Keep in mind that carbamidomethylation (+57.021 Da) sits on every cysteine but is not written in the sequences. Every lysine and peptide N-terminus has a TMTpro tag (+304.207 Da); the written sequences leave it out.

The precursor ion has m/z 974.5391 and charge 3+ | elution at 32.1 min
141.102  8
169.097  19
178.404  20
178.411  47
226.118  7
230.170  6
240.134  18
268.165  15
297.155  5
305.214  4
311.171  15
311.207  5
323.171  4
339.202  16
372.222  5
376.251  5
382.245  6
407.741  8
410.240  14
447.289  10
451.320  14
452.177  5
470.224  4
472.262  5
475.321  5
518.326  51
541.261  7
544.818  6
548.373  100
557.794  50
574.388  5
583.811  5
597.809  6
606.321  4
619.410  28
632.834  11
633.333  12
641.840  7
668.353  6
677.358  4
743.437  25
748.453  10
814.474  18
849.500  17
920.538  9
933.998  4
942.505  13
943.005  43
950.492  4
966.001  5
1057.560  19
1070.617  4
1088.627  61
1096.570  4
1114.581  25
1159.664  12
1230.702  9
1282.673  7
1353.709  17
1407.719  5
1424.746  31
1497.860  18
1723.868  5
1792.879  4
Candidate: AAAPQAENGPAAAPAVAAPAATEAPK (0.99)
Elemental formula: C116[13C]14H211N31[15N]4O40 | Share of listed intensity explained: 68% | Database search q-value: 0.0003 | Neutral mass: 2920.595 Da | Residues the ladder does not order: P4-Q5, E7-N8, P10-A11, P14-V16, P19-A20
Peak assignments:
451.320: y_1
548.373: y_2
619.410: y_3
748.453: y_4
849.500: y_5
920.538: y_6
1088.627: y_8
544.818: y_8++
1159.664: y_9
1230.702: y_10
1497.860: y_13
376.251: b_1
447.289: b_2
518.326: b_3
743.437: b_5
814.474: b_6
1057.560: b_8
1114.581: b_9
1282.673: b_11
1353.709: b_12
1424.746: b_13
1070.617: y_8-H2O
1096.570: b_9-H2O
1407.719: b_13-NH3
141.102: int(AP-CO)
169.097: int(AP)
226.118: int(PQ)
240.134: int(AAP)
268.165: int(PAV)
297.155: int(APQ)
311.171: int(PAAA)
339.202: int(APAV)
410.240: int(PAVAA)
470.224: int(PAATE)
541.261: int(PAATEA)
305.214: cleaved tag

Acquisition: Organism: Homo sapiens. Experimental condition: strain: HCT116; material: cell lysate; extract: soluble fraction after 48-58 °C heat gradient; multiplexed treatments: water control, O-acetyl-ADP-ribose, ADP-ribose, nicotinamide, NAD, AMP (1 mM each). The proteins had been digested by trypsin. The fragmentation method was HCD, and the measurements were made on Orbitrap Fusion Lumos.